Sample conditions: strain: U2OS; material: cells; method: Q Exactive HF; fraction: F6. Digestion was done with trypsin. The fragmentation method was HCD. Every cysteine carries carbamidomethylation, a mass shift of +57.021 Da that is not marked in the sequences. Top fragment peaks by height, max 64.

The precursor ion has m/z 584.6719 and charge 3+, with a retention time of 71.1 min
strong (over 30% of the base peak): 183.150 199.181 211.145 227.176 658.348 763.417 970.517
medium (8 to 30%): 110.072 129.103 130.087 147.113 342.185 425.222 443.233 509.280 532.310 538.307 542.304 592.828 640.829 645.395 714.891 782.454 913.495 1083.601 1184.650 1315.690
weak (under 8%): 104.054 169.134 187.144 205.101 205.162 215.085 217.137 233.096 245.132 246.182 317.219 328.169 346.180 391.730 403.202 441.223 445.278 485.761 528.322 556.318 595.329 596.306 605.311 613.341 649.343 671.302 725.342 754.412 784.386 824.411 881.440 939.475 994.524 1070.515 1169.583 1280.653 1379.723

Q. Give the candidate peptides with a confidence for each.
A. ILPLMTIGMHLSQAVK (very high)

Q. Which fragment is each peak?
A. {"147.113": "y1", "246.182": "y2", "317.219": "y3", "445.278": "y4", "532.310": "y5", "645.395": "y6", "782.454": "y7", "391.730": "y7 2+", "913.495": "y8", "970.517": "y9", "485.761": "y9 2+", "1083.601": "y10", "542.304": "y10 2+", "1184.650": "y11", "592.828": "y11 2+", "1315.690": "y12", "658.348": "y12 2+", "714.891": "y13 2+", "763.417": "y14 2+", "509.280": "y14 3+", "227.176": "b2", "129.103": "y1-H2O", "130.087": "y1-NH3", "649.343": "y12-H2O 2+", "754.412": "y14-H2O 2+", "199.181": "a2", "183.150": "internal LP-CO", "205.101": "internal MT-CO", "211.145": "internal LP", "215.085": "internal MT-H2O", "217.137": "internal LM-CO", "233.096": "internal MT", "245.132": "internal LM", "328.169": "internal LMT-H2O", "342.185": "internal PLM", "346.180": "internal LMT", "403.202": "internal MTIG", "443.233": "internal PLMT", "556.318": "internal PLMTI", "613.341": "internal PLMTIG", "104.054": "imm(M)", "110.072": "imm(H)"}